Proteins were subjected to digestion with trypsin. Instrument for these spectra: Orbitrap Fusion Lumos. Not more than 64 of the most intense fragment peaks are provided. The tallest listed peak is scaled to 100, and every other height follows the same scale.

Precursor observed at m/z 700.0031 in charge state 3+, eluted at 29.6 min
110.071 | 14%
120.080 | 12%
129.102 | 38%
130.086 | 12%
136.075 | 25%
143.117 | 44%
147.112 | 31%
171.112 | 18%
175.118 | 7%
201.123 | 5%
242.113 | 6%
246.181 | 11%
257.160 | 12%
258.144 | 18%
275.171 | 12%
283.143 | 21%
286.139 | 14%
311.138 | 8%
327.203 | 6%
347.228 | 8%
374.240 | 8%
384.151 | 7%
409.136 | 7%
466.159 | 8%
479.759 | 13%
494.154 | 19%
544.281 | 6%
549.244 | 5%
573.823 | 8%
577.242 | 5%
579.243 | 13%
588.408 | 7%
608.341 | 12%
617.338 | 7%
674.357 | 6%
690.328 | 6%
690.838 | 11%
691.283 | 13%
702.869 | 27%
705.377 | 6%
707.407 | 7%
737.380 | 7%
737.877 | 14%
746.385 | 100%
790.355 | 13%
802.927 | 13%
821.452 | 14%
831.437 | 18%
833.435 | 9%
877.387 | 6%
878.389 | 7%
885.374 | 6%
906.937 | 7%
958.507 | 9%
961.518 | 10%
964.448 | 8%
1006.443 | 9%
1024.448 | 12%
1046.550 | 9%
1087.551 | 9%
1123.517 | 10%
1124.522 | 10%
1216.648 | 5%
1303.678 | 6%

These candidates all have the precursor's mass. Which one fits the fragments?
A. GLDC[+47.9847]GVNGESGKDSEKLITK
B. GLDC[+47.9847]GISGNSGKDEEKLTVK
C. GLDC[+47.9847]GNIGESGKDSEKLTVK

Best fit: B

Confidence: 90%
Fragment matches:
y1-H2O	129.102
y1-NH3	130.086
a2	143.117
y1	147.112
b2	171.112
int IS	201.123
y2	246.181
a3	258.144
b3	286.139
y3	347.228
int C[+47.9847]GIS	409.136
a5	466.159
b5	494.154
y10^2+	573.823
y5	588.408
y11^2+	617.338
y12^2+	674.357
b14^2+	691.283
y13^2+	702.869
y14-H2O^2+	737.380
y14-NH3^2+	737.877
y14^2+	746.385
y15^2+	802.927
y16^2+	831.437
y17^2+	906.937
y8	961.518
y18^2+	964.448
y11-NH3	1216.648